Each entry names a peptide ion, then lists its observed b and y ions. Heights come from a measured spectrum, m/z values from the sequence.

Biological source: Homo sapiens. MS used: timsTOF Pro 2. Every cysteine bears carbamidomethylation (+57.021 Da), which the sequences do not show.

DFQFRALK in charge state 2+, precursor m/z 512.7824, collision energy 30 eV
1. 260.197: 15 y2
2. 263.103: 41 b2
3. 331.234: 36 y3
4. 391.161: 42 b3
5. 487.335: 89 y4
6. 634.404: 72 y5
7. 694.331: 82 b5
8. 762.462: 100 y6
9. 765.368: 32 b6
10. 878.452: 45 b7
11. 909.531: 24 y7

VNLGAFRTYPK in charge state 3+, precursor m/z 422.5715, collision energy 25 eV
1. 214.119: 61 b2
2. 244.166: 62 y2
3. 327.203: 46 b3
4. 470.256: 100 y8++
5. 526.798: 85 y9++
6. 583.819: 61 y10++
7. 811.446: 28 y6
8. 939.505: 60 y8
9. 1052.589: 33 y9

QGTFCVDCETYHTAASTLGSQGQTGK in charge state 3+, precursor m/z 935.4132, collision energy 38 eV
1. 433.241: 39 y4
2. 434.203: 57 b4
3. 532.273: 87 y11++
4. 705.353: 68 y7
5. 762.374: 7 y8
6. 800.314: 100 b13++
7. 835.832: 54 b14++
8. 875.458: 16 y9
9. 976.506: 41 y10
10. 998.955: 47 y19++
11. 1021.933: 83 b18++
12. 1056.469: 99 y20++
13. 1063.538: 53 y11
14. 1106.003: 62 y21++
15. 1134.575: 28 y12
16. 1157.989: 30 b21++
17. 1186.018: 75 y22++
18. 1186.500: 57 b22++
19. 1205.612: 28 y13
20. 1259.552: 53 y23++
21. 1306.660: 40 y14

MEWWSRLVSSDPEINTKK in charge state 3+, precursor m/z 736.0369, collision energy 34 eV
1. 261.090: 25 b2
2. 275.208: 20 y2
3. 376.255: 10 y3
4. 415.243: 41 y7++
5. 438.695: 32 b6++
6. 447.170: 23 b3
7. 472.756: 12 y8++
8. 490.298: 18 y4
9. 495.237: 42 b7++
10. 516.272: 21 y9++
11. 544.771: 18 b8++
12. 559.788: 51 y10++
13. 588.287: 39 b9++
14. 603.382: 16 y5
15. 609.322: 27 y11++
16. 631.803: 3 b10++
17. 633.249: 12 b4
18. 665.864: 15 y12++
19. 689.316: 12 b11++
20. 720.281: 17 b5
21. 732.425: 15 y6
22. 743.915: 12 y13++
23. 787.431: 5 y14++
24. 802.364: 15 b13++
25. 829.478: 100 y7
26. 876.382: 15 b6
27. 880.471: 36 y15++
28. 944.505: 27 y8
29. 966.451: 9 b16++
30. 973.510: 75 y16++
31. 989.466: 19 b7
32. 1030.499: 10 b17++
33. 1031.537: 19 y9
34. 1038.031: 61 y17++
35. 1088.535: 22 b8
36. 1118.569: 45 y10
37. 1175.567: 13 b9
38. 1217.637: 13 y11
39. 1262.599: 14 b10
40. 1330.721: 12 y12
41. 1377.626: 31 b11

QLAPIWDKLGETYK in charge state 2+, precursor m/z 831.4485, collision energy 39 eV
1. 411.224: 78 y3
2. 540.266: 100 y4
3. 824.430: 98 b7
4. 838.467: 34 y7
5. 953.494: 37 y8
6. 1349.710: 81 y11

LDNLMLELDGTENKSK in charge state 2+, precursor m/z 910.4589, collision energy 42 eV
1. 234.145: 67 y2
2. 343.161: 93 b3
3. 456.245: 100 b4
4. 476.283: 47 y4
5. 587.286: 27 b5
6. 700.370: 67 b6
7. 763.394: 45 y7
8. 829.412: 70 b7
9. 878.421: 79 y8
10. 942.496: 85 b8
11. 991.505: 71 y9
12. 1057.523: 57 b9
13. 1120.548: 91 y10
14. 1233.632: 58 y11
15. 1344.635: 42 b12
16. 1364.673: 58 y12